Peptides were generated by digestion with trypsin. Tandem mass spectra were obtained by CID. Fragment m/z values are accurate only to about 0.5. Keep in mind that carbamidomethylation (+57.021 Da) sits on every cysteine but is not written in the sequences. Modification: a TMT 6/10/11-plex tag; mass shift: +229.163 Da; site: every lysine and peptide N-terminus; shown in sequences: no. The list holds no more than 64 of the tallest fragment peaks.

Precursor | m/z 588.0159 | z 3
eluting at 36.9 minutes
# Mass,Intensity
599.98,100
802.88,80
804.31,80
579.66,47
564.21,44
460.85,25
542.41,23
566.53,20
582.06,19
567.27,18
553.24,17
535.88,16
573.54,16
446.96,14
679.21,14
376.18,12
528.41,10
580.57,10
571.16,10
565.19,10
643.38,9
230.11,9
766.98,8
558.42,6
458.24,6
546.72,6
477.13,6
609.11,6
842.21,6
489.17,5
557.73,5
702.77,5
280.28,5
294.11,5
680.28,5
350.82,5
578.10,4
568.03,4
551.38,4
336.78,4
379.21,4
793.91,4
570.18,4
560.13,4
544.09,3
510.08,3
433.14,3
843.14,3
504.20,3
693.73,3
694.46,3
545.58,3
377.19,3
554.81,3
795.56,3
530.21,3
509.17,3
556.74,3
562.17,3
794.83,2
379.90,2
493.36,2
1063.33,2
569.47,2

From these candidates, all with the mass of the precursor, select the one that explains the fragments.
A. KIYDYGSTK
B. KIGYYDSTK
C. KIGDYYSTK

B
Matched b and y ion counts: 9 for A, 13 for B and 9 for C.

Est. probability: 99%
Assignments: 599.98 (b6^2) | 579.66 (y8-H2O^2 or y8-NH3^2) | 564.21 (y3) | 460.85 (b4^2) | 542.41 (b5^2) | 582.06 (parent-H2O^3) | 679.21 (y4) | 376.18 (y1) | 565.19 (y3 iso1) | 643.38 (b7^2) | 477.13 (y2) | 842.21 (y5) | 680.28 (y4 iso1) | 843.14 (y5 iso1) | 377.19 (y1 iso1)